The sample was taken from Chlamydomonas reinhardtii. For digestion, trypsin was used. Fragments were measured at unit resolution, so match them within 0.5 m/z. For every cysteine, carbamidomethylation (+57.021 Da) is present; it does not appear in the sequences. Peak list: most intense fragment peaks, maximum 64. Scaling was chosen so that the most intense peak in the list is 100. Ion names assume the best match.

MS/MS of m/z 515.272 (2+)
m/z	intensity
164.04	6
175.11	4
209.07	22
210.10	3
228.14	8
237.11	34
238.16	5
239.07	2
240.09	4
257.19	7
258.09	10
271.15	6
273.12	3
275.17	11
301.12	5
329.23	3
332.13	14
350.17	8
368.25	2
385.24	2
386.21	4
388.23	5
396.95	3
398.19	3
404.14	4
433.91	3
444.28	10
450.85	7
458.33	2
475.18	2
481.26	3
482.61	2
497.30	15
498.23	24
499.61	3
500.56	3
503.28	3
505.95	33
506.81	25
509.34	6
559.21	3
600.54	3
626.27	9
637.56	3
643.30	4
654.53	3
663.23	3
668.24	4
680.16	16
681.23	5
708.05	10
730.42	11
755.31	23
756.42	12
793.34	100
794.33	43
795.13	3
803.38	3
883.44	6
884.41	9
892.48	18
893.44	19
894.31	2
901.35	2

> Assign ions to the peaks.
275.17	y2
404.14	y3
680.16	y5
793.34	y6
892.48	y7
237.11	b2
350.17	b3
497.30	b4
626.27	b5
755.31	b6
883.44	b7
257.19	y2-18
386.21	y3-18
663.23	y5-17
332.13	b3-18
209.07	a2
258.09	y2-17 or y4-18^2+
505.95	precursor-18^2+
681.23	y5 13C
756.42	b6 13C
794.33	y6 13C

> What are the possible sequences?
HVLFEEQK
Confidence in the match: 0.99

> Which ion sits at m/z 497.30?
m/z 497.30 represents b4, namely the first 4 residues (HVLF), charge 1+.